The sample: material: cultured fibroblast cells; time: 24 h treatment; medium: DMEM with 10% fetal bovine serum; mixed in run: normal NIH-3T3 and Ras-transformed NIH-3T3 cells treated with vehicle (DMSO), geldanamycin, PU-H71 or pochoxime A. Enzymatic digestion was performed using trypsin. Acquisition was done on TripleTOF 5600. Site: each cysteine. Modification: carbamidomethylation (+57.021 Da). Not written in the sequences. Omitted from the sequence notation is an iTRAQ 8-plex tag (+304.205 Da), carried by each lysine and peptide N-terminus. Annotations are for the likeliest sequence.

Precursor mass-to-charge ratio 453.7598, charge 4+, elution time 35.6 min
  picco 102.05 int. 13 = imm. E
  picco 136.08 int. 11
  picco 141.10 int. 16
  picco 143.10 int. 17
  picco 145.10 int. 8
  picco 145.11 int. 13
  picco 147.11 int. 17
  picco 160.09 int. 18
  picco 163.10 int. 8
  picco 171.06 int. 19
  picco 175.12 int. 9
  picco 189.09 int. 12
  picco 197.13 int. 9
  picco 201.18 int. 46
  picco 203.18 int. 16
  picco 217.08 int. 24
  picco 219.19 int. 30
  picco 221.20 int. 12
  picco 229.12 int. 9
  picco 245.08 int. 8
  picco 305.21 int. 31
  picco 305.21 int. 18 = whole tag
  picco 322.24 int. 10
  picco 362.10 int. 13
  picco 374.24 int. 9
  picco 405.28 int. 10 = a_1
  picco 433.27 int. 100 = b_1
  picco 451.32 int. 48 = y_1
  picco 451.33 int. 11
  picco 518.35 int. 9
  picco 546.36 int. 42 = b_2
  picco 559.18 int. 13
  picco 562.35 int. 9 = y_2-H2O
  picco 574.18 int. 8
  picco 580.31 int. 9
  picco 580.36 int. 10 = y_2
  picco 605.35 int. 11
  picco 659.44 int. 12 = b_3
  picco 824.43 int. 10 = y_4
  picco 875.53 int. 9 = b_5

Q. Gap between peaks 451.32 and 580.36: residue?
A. The difference is 129.04, which corresponds to glutamate (E), residue mass 129.04.

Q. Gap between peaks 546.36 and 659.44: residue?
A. Taking the difference yields 113.08, in agreement with leucine or isoleucine (L/I), residue mass 113.08.

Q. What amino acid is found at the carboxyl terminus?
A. That is lysine (K).

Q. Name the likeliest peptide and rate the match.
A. QLLSELDEEK, 99%

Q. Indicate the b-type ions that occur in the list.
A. b1, b2, b3 and b5.

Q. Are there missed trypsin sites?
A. No.

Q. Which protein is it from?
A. SH3 domain-containing kinase-binding protein 1 (Sh3kbp1, Q8R550), residues 680 to 689.

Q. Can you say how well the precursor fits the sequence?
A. Calculated m/z: 453.7607; error: -2.0 ppm.